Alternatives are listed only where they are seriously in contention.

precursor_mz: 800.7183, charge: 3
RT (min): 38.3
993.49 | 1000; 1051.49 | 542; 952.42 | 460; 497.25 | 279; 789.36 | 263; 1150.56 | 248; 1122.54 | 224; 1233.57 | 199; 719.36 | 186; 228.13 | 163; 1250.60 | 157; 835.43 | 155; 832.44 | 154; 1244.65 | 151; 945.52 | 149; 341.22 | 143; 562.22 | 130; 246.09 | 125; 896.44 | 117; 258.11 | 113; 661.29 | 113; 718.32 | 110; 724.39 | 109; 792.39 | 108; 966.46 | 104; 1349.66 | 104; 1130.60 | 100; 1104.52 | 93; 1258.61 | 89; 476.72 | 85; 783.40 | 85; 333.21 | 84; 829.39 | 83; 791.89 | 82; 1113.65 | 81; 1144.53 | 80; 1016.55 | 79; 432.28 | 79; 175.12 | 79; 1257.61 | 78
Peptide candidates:
1. KDGSC[Propionamide]GVAYVVQEPGDYEVSVK (65%)
Marked peaks: {"993.49": "y9", "1051.49": "b10", "952.42": "b9", "497.25": "y9²⁺", "789.36": "b8", "1150.56": "b11", "1122.54": "y10", "1233.57": "y11-NH3", "228.13": "VQ internal", "1250.60": "y11", "562.22": "PGDYE internal", "896.44": "y8", "258.11": "QE internal", "661.29": "PGDYEV internal", "718.32": "b7", "724.39": "y6", "1349.66": "y12", "1104.52": "y10-H2O", "476.72": "b9²⁺", "333.21": "y3", "432.28": "y4"}

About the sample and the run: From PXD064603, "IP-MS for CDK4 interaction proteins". Source organism: Homo sapiens. Flag immunoprecipitation-mass spectrometry was used to find proteins that interact with CDK4, seeking deubiquitinases that control CDK4 stability. HEK-293T cells were transfected with Flag-tagged CDK4 or an empty Flag vector and the anti-Flag pull-downs were compared. Conditions of this sample: strain: HEK-293T; material: cells; genotype: Flag-CDK4 overexpression; treatment: anti-Flag immunoprecipitation; time: 48 h after transfection; extract: Flag M2-agarose pull-down, SDS-PAGE. Digest: trypsin. The peptide ions were fragmented by HCD; the mass spectrometer was Orbitrap Fusion Lumos.